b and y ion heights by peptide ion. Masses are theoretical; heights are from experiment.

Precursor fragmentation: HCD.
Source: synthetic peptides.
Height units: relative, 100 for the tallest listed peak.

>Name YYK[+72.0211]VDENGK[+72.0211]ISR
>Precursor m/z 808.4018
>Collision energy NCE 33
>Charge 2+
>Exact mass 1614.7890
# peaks
175.119/24 = y1
262.151/20 = y2
327.134/17 = b2
375.235/12 = y3
527.250/100 = b3
575.351/6 = y4
626.318/5 = b4
632.373/98 = y5

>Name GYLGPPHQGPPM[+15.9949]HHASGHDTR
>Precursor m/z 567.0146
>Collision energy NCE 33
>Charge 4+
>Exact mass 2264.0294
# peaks
175.119/6 = y1
221.092/42 = b2
276.167/100 = y2
334.176/8 = b3
391.194/8 = y3
391.198/8 = b4
440.705/7 = y8^2+
625.620/31 = y17^3+
625.622/31 = b18^3+
644.627/21 = y18^3+
672.306/26 = y6
679.805/14 = y12^2+
682.322/7 = y19^3+
708.315/29 = y13^2+
722.362/8 = b7
743.343/34 = y7
797.373/15 = b15^2+
840.874/7 = y15^2+
880.402/17 = y8
889.400/34 = y16^2+

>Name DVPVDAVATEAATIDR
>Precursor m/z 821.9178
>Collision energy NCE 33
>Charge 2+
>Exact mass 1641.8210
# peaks
175.119/16 = y1
215.103/5 = b2
290.146/3 = y2
312.155/54 = b3
403.230/3 = y3
411.224/2 = b4
504.278/8 = y4
526.251/1 = b5
575.315/9 = y5
597.288/10 = b6
646.352/19 = y6
696.356/2 = b7
714.870/7 = y14^2+
767.393/1 = b8
775.394/15 = y7
876.442/44 = y8
947.479/100 = y9
1046.548/42 = y10
1117.585/24 = y11
1232.612/54 = y12
1331.680/10 = y13
1428.733/15 = y14

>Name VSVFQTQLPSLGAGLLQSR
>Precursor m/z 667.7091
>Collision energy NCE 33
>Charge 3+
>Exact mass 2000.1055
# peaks
175.119/7 = y1
187.108/6 = b2
252.150/2 = y4^2+
262.151/7 = y2
286.176/5 = b3
308.692/1 = y5^2+
372.722/1 = y7^2+
390.210/20 = y3
433.245/3 = b4
503.294/36 = y4
549.817/16 = y11^2+
561.303/5 = b5
606.359/2 = y12^2+
616.378/13 = y5
662.351/3 = b6
673.399/58 = y6
744.436/23 = y7
790.409/12 = b7
801.458/100 = y8
858.476/1 = y16^2+
903.493/18 = b8
914.542/18 = y9
1001.574/22 = y10
1087.578/3 = b10
1098.627/49 = y11
1211.711/3 = y12
1385.742/1 = b14
1440.817/1 = y14

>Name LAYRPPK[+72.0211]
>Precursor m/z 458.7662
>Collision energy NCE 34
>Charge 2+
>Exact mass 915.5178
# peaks
185.128/13 = b2
219.134/2 = y1
252.650/1 = b4^2+
301.176/2 = b5^2+
316.187/10 = y2
366.706/1 = y5^2+
402.224/1 = y6^2+
413.239/39 = y3
504.293/4 = b4
569.341/15 = y4
601.346/1 = b5
732.404/100 = y5
803.441/76 = y6

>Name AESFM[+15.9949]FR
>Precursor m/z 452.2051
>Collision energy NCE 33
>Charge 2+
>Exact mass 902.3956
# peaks
175.119/43 = y1
201.087/72 = b2
288.119/7 = b3
308.649/11 = y4^2+
322.187/48 = y2
352.165/3 = y5^2+
469.223/44 = y3
616.291/26 = y4
703.323/100 = y5
832.366/9 = y6

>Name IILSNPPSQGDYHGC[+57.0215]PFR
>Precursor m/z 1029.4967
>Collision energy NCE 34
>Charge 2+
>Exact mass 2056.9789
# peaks
175.119/11 = y1
227.175/45 = b2
340.259/9 = b3
419.240/14 = y3
427.292/4 = b4
579.271/5 = y4
636.292/15 = y5
710.807/16 = y12^2+
759.333/100 = y13^2+
773.351/11 = y6
936.414/35 = y7
1108.463/15 = y9
1236.521/7 = y10
1323.553/12 = y11
1420.606/27 = y12
1517.659/51 = y13

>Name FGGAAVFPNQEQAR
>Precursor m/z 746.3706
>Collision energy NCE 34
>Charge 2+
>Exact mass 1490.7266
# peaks
175.119/10 = y1
205.097/6 = b2
246.156/2 = y2
262.119/20 = b3
333.156/12 = b4
374.215/4 = y3
404.193/22 = b5
421.709/8 = y7^2+
495.244/2 = y8^2+
503.257/9 = y4
503.261/9 = b6
631.316/3 = y5
745.359/6 = y6
842.411/100 = y7
989.480/92 = y8
989.484/92 = b10
1088.548/37 = y9
1159.585/20 = y10
1230.623/1 = y11
1287.644/2 = y12
1344.666/2 = y13

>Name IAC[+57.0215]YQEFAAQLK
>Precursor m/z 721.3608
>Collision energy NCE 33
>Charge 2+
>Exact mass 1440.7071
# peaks
147.113/34 = y1
185.128/49 = b2
260.197/33 = y2
339.203/3 = y6^2+
345.159/89 = b3
388.255/33 = y3
459.293/57 = y4
530.330/73 = y5
629.300/5 = y10^2+
636.281/4 = b5
677.398/83 = y6
806.441/99 = y7
934.499/90 = y8
1097.563/100 = y9
1257.593/46 = y10
1328.630/27 = y11

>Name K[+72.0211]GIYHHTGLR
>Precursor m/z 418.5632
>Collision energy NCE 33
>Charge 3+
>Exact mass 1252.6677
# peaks
175.119/32 = y1
258.145/21 = b2
292.169/17 = y5^2+
345.224/21 = y3
360.699/41 = y6^2+
371.229/23 = b3
442.230/16 = y7^2+
446.272/74 = y4
498.772/3 = y8^2+
527.283/22 = y9^2+
583.331/100 = y5
671.351/4 = b5
720.390/34 = y6
883.453/15 = y7

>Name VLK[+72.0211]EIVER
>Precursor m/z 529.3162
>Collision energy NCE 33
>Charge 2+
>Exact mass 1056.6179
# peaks
175.119/18 = y1
213.160/10 = b2
304.162/6 = y2
403.230/13 = y3
413.276/10 = b3
423.240/14 = y6^2+
479.782/11 = y7^2+
516.314/29 = y4
542.318/3 = b4
645.357/71 = y5
655.403/1 = b5
845.473/100 = y6
958.557/19 = y7

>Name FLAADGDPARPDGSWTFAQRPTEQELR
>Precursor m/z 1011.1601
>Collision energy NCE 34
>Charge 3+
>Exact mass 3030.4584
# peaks
175.119/74 = y1
261.160/60 = b2
288.203/100 = y2
332.197/13 = b3
545.304/23 = y4
872.447/53 = y7
903.450/64 = y15^2+
1009.490/54 = y17^2+
1014.500/28 = b10
1080.516/11 = b20^2+
1226.580/25 = b12
1372.639/18 = b25^2+

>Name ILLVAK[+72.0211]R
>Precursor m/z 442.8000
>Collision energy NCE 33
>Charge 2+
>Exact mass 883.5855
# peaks
175.119/20 = y1
227.175/33 = b2
273.174/1 = y4^2+
340.259/4 = b3
375.235/3 = y2
446.272/31 = y3
545.341/42 = y4
658.425/100 = y5
771.509/22 = y6